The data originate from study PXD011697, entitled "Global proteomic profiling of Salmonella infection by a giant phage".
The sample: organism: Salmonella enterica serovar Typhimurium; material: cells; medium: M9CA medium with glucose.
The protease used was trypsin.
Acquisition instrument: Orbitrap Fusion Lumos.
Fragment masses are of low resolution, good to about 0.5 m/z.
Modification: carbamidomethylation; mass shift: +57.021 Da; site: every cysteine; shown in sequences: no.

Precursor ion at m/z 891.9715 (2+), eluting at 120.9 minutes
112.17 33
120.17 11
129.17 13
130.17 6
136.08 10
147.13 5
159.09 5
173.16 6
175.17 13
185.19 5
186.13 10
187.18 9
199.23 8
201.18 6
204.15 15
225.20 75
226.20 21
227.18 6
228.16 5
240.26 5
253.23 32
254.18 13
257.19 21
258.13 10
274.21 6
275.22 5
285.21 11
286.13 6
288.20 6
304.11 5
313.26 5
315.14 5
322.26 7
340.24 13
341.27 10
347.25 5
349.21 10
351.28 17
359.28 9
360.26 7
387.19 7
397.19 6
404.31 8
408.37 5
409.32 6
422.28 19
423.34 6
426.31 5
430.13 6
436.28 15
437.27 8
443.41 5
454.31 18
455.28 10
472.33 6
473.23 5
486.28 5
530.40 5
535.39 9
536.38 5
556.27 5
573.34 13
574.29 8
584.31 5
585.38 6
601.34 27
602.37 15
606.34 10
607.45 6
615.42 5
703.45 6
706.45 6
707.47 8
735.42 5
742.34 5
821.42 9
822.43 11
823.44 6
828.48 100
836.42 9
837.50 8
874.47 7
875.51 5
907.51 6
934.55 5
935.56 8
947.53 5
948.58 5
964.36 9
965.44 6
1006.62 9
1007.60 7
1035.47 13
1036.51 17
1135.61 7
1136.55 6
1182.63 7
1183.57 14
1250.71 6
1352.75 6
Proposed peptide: (+26)-LLSNFFAQTEALAFGK (probable)
Modifications: an acetaldehyde adduct on the N-terminus
Calculated monoisotopic mass: 1781.9352 Da
Bond coverage: 14 of 15
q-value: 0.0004
Observed mass: 1781.928 Da
Order not shown by the fragments: A7-Q8
Identified fragments: {"y1": 147.13, "y2": 204.15, "y3": 351.28, "y4": 422.28, "y5": 535.39, "y6": 606.34, "y7": 735.42, "y8": 836.42, "y10": 1035.47, "y11": 1182.63, "y15++": 822.43, "b2": 253.23, "b3": 340.24, "b4": 454.31, "b5": 601.34, "y1-H2O": 129.17, "y2-H2O": 186.13, "y4-H2O": 404.31, "b3-H2O": 322.26, "b4-H2O": 436.28, "b5-NH3": 584.31, "a1": 112.17, "a2": 225.20, "a4": 426.31, "a5": 573.34, "Imm-F": 120.17, "y4 13C": 423.34}